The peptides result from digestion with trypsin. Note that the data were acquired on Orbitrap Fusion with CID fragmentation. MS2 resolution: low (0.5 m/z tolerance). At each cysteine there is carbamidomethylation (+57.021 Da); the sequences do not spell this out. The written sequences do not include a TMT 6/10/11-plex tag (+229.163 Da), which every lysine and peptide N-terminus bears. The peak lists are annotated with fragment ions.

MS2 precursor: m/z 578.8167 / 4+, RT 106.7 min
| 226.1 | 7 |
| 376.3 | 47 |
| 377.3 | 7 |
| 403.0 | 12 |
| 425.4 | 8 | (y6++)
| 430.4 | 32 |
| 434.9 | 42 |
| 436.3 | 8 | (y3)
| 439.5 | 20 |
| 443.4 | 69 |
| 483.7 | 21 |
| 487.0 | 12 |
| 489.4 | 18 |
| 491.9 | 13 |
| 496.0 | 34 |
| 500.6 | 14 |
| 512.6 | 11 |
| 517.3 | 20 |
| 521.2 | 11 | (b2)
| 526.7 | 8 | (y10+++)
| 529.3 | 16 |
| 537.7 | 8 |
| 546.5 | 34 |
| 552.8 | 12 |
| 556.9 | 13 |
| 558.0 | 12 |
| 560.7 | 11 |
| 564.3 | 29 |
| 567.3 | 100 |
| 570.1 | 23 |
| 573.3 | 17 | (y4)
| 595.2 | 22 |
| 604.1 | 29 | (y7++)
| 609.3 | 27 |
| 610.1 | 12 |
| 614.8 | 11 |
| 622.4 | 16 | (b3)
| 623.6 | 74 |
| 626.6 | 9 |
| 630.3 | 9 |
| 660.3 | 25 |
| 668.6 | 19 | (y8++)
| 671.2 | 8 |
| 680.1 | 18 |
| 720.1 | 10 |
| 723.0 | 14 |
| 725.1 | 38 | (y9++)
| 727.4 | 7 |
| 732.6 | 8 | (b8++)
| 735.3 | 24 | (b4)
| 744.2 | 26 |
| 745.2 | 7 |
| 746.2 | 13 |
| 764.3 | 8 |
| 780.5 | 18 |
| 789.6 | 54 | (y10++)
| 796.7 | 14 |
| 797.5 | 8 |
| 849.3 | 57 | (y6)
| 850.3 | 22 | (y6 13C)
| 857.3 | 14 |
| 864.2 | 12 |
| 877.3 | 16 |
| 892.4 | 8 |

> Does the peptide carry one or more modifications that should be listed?
None to report.

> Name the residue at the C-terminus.
R, arginine.

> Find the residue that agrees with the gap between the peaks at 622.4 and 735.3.
Peak-to-peak difference 112.9; matches leucine or isoleucine (L/I), residue mass 113.1.

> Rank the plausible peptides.
YQTLELEKEFHFNR
Confidence in the match: very high
Next best: nothing close